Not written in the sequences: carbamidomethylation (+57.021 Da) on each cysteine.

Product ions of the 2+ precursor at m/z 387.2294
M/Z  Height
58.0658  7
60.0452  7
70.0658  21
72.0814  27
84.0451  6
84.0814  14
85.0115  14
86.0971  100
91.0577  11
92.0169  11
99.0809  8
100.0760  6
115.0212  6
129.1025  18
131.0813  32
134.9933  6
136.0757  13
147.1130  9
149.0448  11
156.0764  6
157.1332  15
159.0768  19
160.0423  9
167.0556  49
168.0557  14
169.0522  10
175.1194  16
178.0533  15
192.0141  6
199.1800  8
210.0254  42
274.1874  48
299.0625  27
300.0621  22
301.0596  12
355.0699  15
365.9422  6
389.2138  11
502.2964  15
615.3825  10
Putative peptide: SALLDVR
Chance of being right: 98%
Could also be: none close
Modified residues: none
Molecular formula: C33H60N10O11
Calculated mass: 772.4443 Da
Mass error: -0.1 ppm
Bond coverage: 5 of 6
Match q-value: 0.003
Neutral mass: 772.444 Da
Residues whose order the peaks leave open: S1-A2
Peak annotations: 175.12: y1, 274.19: y2, 389.21: y3, 502.30: y4, 615.38: y5, 159.08: b2, 60.05: a1, 131.08: a2, 72.08: imm V, 86.10: imm L/I

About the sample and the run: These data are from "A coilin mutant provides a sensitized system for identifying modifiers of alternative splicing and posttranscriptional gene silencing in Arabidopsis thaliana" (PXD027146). The sample was taken from Arabidopsis thaliana. Sample conditions: strain: Col-0; material: seedlings; time: 2 weeks old. The protease used was trypsin. The instrument in this experiment was Q Exactive; ions were fragmented by HCD.